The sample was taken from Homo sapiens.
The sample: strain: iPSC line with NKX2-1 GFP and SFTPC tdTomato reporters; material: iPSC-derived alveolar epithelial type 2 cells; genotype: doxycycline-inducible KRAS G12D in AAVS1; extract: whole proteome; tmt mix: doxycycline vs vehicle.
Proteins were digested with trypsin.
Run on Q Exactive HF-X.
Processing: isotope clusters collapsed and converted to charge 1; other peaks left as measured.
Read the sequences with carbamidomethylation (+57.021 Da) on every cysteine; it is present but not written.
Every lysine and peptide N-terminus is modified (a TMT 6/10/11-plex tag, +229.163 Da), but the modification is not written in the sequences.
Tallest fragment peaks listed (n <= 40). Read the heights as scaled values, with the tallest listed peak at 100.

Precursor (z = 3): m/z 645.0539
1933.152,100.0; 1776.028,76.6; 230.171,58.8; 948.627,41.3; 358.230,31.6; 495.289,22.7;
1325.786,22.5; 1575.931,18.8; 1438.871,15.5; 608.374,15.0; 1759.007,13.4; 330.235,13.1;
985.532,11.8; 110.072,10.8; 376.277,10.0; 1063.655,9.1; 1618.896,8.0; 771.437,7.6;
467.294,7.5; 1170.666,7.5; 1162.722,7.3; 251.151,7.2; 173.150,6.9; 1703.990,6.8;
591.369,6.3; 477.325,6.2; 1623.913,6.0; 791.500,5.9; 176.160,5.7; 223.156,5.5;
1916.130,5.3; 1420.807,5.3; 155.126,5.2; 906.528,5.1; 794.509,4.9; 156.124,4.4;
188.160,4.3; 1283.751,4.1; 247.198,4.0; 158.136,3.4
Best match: QHLYVDKNTK (prob. 0.99)
Calculated mass: 1932.1401 Da | Stretches of unproven order: none
Fragment assignments: Imm-H 110.072, int HL-CO 223.156, whole tag 230.171, int HL 251.151, a1 330.235, b1 358.230, y1 376.277, a2 467.294, y2 477.325, b2 495.289, y3 591.369, b3 608.374, b4 771.437, y4 948.627, b6 985.532, y5 1063.655, y6 1162.722, y7 1325.786, y8 1438.871, y9 1575.931, p 1933.152